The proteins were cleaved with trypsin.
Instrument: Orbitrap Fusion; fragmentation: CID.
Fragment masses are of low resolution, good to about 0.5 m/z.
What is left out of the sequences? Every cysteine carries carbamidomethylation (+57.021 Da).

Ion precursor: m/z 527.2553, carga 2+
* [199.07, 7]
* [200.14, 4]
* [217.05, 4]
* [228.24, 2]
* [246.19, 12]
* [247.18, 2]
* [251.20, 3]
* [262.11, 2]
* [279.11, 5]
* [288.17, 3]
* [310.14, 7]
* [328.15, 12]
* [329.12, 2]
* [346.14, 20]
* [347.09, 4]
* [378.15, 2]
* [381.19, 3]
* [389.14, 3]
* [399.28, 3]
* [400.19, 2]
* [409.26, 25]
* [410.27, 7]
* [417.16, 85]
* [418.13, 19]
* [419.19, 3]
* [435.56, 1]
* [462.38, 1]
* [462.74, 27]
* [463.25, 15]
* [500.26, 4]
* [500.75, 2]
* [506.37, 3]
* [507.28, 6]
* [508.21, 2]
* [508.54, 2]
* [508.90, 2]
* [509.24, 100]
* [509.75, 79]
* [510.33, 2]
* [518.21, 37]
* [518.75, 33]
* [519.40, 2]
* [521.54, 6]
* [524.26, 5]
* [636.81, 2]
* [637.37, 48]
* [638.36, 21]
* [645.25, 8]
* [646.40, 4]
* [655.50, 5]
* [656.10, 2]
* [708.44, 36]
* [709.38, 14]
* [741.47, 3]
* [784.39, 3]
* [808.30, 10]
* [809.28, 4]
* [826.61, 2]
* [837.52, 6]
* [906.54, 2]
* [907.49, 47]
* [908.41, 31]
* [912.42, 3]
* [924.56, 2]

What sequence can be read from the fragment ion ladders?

The precursor, m/z 527.2553 with charge state 2+, has neutral mass 1052.496 Da.

y series (read from the C-terminus; start 19.018, water plus a proton):
y2 246.19: +227.17 = a gap that fits A + R, or K/Q + V, or L/I + N (order open)
y3 409.26: +163.07 = Y
y4 524.26: +115.00 = D
y5 637.37: +113.11 = L/I
y6 708.44: +71.07 = A
y7 837.52: +129.08 = E
Difference between MH+ and the last y ion: 215.98 = a gap that fits D + T, or E + S (order open)

Stepping through the b ions from the N-terminus, beginning from a proton (1.007):
b2 217.05: +216.04 = a gap that fits D + T, or E + S (order open)
b3 346.14: +129.09 = E
b4 417.16: +71.02 = A
b6 645.25: +228.09 = a gap that fits D + L/I, or E + V, or M + P, or N + N (order open)
b7 808.30: +163.05 = Y
b8 907.49: +99.19 = V
Gap between the last b ion and the whole peptide (MH+, less water): 128.00 = K/Q

Putting the steps together: <gap 216.04>EALDYV(K/Q). This is not a full sequence. Each L may be isoleucine.

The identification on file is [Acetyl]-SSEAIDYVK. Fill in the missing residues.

216.04: [Acetyl]-SS, 216.075 by calculation
Calculated mass 1052.503 Da; observed 1052.496 Da.

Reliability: high
Interpreted peaks: 199.07 -> b2-H2O; 217.05 -> b2; 228.24 -> y2-H2O; 246.19 -> y2; 328.15 -> b3-H2O; 346.14 -> b3; 389.14 -> a4; 409.26 -> y3; 410.27 -> y3 isotope; 417.16 -> b4; 418.13 -> b4 isotope; 462.74 -> y8++; 506.37 -> y4-H2O; 507.28 -> y4-NH3; 508.21 -> y4-NH3 isotope; 518.21 -> p-H2O++; 524.26 -> y4; 637.37 -> y5; 638.36 -> y5 isotope; 645.25 -> b6; 646.40 -> b6 isotope; 708.44 -> y6; 709.38 -> y6 isotope; 808.30 -> b7; 809.28 -> b7 isotope; 837.52 -> y7; 907.49 -> b8; 908.41 -> b8 isotope